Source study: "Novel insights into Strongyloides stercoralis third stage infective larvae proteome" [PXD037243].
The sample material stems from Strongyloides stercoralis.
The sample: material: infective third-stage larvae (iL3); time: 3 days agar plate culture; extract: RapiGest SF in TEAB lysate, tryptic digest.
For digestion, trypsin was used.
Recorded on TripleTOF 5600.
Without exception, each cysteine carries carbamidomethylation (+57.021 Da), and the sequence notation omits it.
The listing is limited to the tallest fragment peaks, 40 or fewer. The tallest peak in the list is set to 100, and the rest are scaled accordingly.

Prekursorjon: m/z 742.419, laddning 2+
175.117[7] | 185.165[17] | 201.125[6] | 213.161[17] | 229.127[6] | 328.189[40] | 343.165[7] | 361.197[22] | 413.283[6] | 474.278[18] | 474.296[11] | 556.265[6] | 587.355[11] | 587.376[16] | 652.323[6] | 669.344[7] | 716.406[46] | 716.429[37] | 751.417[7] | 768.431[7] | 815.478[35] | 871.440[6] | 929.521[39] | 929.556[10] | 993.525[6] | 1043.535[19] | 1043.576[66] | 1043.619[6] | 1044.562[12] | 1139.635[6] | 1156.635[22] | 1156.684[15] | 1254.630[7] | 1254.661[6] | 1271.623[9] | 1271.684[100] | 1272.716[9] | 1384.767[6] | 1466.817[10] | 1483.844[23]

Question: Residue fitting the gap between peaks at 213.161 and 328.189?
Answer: The gap comes to 115.028. The residue that fits is aspartate (D), residue mass 115.027.

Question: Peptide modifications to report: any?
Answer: Negative.

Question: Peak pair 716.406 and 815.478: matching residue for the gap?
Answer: Gap of 99.072 observed, consistent with residue mass 99.068 for valine (V).

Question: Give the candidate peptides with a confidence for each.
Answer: VLDLNNVEILWR
ID confidence: 99%
Competing matches: nothing close

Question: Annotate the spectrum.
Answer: 1271.68 -> y10, 1043.58 -> y8, 716.41 -> y5, 328.19 -> b3, 929.52 -> y7, 815.48 -> y6, 1156.64 -> y9, 361.20 -> y2, 474.28 -> y3, 185.17 -> a2, 213.16 -> b2, 587.38 -> y4, 768.43 -> b7, 175.12 -> y1, 669.34 -> b6, 1254.66 -> y10-NH3, 1139.64 -> y9-NH3, 652.32 -> b6-NH3, 1384.77 -> y11, 993.53 -> b9-NH3

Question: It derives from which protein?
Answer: TPR_REGION domain-containing protein (A0A0K0EHB5), residues 76 to 87.

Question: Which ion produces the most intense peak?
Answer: Ion y10 is the peak at m/z 1271.684: the last 10 residues (DLNNVEILWR), charge 1+.

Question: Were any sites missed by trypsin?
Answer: No.